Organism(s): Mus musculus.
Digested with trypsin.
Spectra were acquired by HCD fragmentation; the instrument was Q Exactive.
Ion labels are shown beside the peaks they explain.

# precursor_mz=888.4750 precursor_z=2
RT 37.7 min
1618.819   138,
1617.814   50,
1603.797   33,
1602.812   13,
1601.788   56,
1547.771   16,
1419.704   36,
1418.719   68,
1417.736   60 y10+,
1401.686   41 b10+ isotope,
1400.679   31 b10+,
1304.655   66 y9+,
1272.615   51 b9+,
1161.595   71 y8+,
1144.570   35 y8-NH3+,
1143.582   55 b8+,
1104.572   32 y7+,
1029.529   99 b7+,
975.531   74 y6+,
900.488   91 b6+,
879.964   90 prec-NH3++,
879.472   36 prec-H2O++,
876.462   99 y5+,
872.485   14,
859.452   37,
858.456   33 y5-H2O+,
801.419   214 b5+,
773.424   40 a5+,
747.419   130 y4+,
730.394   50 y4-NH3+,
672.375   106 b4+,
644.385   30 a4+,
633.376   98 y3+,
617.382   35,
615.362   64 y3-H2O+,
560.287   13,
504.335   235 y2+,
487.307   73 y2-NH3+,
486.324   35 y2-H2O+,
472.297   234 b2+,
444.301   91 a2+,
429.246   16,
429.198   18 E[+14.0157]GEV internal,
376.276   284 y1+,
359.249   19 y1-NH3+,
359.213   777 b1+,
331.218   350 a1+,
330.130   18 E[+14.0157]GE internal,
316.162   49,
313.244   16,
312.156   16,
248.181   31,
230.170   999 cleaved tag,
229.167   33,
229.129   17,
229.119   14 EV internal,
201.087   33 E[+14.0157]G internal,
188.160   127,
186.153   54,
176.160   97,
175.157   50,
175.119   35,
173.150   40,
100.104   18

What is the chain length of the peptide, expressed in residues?
It has 11 residues.

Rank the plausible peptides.
[+229.1629]-ELE[+14.0157]GEVENEQK[+229.1629] (strong)

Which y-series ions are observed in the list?
y1, y2, y3, y4, y5, y6, y7, y8, y9 and y10.

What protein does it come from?
Myosin-1 (Myh1, Q5SX40), residues 1828 to 1838 (other genes whose proteins hold it: 1).